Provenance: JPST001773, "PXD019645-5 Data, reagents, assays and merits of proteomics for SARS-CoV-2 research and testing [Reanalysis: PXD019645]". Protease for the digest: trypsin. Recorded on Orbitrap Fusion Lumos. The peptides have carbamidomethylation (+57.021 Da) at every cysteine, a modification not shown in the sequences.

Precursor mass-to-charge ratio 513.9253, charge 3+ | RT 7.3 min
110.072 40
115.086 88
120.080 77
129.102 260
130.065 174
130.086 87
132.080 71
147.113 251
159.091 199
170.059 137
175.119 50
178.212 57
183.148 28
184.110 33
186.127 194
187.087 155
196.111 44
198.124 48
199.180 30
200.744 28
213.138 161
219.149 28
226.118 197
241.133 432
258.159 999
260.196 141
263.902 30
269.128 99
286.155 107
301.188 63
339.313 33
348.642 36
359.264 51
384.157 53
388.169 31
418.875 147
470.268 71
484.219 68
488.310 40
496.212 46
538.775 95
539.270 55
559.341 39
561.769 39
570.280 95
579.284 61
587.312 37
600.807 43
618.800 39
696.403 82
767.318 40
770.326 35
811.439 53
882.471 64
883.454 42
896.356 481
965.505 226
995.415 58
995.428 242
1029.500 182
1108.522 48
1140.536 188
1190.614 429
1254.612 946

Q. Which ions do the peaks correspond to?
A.
y1: 147.11
y2: 260.20
y3: 359.26
y4: 488.31
y5: 559.34
y6: 696.40
y7: 811.44
y8: 882.47
y9: 1029.50
y10(2+): 579.28
y11: 1254.61
y11(3+): 418.88
b2: 286.16
y1-H2O: 129.10
y1-NH3: 130.09
y9-CH4SO: 965.51
y10-NH3: 1140.54
y10-H2O(2+): 570.28
y11-CH4SO: 1190.61
y11-H2O(2+): 618.80
a2: 258.16
int PQ-CO: 198.12
int PQ: 226.12
immonium H: 110.07
immonium W: 159.09

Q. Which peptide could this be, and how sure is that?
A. {"WVPQM[+15.9949]ADHAEVLK": 0.99}